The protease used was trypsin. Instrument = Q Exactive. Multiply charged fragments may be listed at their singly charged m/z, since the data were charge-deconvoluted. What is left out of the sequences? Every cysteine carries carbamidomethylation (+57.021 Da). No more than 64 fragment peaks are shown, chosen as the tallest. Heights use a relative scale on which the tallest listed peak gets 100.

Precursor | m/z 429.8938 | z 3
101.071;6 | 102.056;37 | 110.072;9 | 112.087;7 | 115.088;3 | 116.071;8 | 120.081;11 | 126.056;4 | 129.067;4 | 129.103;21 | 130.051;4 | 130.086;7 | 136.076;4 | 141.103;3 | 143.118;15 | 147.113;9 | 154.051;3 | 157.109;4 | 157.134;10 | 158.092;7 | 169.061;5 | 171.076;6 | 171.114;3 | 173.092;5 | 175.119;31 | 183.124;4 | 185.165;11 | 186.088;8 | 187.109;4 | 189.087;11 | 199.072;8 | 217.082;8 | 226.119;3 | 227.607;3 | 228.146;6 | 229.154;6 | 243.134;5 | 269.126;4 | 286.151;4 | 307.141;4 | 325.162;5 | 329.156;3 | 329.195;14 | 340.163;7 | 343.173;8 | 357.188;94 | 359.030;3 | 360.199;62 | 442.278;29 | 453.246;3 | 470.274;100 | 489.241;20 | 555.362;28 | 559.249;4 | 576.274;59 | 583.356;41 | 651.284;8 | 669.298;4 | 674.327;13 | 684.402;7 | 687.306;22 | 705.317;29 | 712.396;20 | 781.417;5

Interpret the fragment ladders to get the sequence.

Taking the precursor at m/z 429.8938 with its charge of 3+, we get a neutral mass of 1286.660 Da.

The y series is read from the C-terminus and starts from water plus a proton (19.018):
y1 175.119: +156.101 = R
y3 360.199: +185.080 = a gap that may be A + N, or G + Q (this step gives no order)
y4 489.241: +129.042 = E
y5 576.274: +87.033 = S
y6 705.317: +129.043 = E
Going from the last y ion to the whole peptide (MH+): 582.35 = an open gap

Stepping through the b ions from the N-terminus, beginning from a proton (1.007):
b2 228.146: +227.139 = a gap that may be A + R, or L/I + N, or Q + V (this step gives no order)
b3 357.188: +129.042 = E
b4 470.274: +113.086 = L/I
b5 583.356: +113.082 = L/I
b6 712.396: +129.040 = E

Combined: [227.139 Da]ELLESE[185.080 Da]R. These steps give only the mass of each gap. Any L could be I.

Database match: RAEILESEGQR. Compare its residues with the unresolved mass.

227.139: RA, 227.138 by calculation
185.080: GQ, 185.080 by calculation
The peptide's calculated mass is 1286.658 Da.

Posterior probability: 99%
Marked peaks: 101.071 is imm Q, 102.056 is imm E, 112.087 is imm R-NH3, 157.109 is y1-H2O, 158.092 is y1-NH3, 175.119 is y1, 186.088 is GQ internal, 189.087 is ES-CO internal, 199.072 is ES-H2O internal, 217.082 is ES internal, 228.146 is b2, 243.134 is EI internal, 286.151 is y2-NH3, 329.195 is a3, 340.163 is b3-NH3, 343.173 is y3-NH3, 357.188 is b3, 360.199 is y3, 442.278 is a4, 453.246 is b4-NH3, 470.274 is b4, 489.241 is y4, 555.362 is a5, 559.249 is y5-NH3, 576.274 is y5, 583.356 is b5, 684.402 is a6, 687.306 is y6-H2O, 705.317 is y6, 712.396 is b6, 781.417 is b7-H2O